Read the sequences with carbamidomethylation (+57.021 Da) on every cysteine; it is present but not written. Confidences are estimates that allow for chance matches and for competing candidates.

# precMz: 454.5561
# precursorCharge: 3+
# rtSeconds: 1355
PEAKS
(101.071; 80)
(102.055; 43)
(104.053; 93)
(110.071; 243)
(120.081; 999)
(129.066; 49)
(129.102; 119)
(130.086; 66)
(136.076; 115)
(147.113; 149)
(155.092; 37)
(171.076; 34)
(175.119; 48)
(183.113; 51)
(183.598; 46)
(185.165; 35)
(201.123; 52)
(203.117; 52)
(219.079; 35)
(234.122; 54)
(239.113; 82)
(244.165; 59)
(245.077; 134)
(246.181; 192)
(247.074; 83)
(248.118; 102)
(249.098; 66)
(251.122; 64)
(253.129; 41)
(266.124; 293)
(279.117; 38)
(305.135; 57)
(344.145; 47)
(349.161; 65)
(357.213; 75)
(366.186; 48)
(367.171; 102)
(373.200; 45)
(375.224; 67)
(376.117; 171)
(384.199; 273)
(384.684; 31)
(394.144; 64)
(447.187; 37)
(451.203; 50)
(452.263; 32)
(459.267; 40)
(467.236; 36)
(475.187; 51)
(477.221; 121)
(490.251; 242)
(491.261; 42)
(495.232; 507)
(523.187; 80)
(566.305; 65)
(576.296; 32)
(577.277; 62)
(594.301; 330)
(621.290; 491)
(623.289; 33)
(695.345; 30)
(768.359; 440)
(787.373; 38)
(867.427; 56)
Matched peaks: 101.07 is immonium Q, 102.06 is immonium E, 104.05 is immonium M, 110.07 is immonium H, 120.08 is immonium F, 129.10 is y1-H2O, 130.09 is y1-NH3, 147.11 is y1, 219.08 is internal MD-CO, 239.11 is b4-H2O++, 245.08 is internal DE, 246.18 is y2, 247.07 is internal MD, 248.12 is b4++, 249.10 is b2-NH3, 251.12 is internal FM-CO, 266.12 is b2, 279.12 is internal FM, 344.15 is internal DEV, 349.16 is b3-H2O, 357.21 is y3-H2O, 367.17 is b3, 375.22 is y3, 376.12 is internal MDE, 384.68 is y6++, 394.14 is internal FMD, 467.24 is a4, 475.19 is internal MDEV, 477.22 is b4-H2O, 490.25 is y4, 495.23 is b4, 523.19 is internal FMDE, 566.31 is a5, 577.28 is b5-NH3, 594.30 is b5, 621.29 is y5, 768.36 is y6, 867.43 is y7
Potential peptides:
1. HQTQVFMDEVK: confident, 99%
Precursor error: +1.4 ppm; Matched intensity: 81%; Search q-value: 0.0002; Neutral mass: 1360.646 Da; Stretches of unproven order: H1-Q2

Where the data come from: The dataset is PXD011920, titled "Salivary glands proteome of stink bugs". Sample conditions: material: salivary glands (mature females); extract: soluble protein, trypsin digest. Peptides were produced with trypsin as the protease. Note that the instrument was Q Exactive Plus.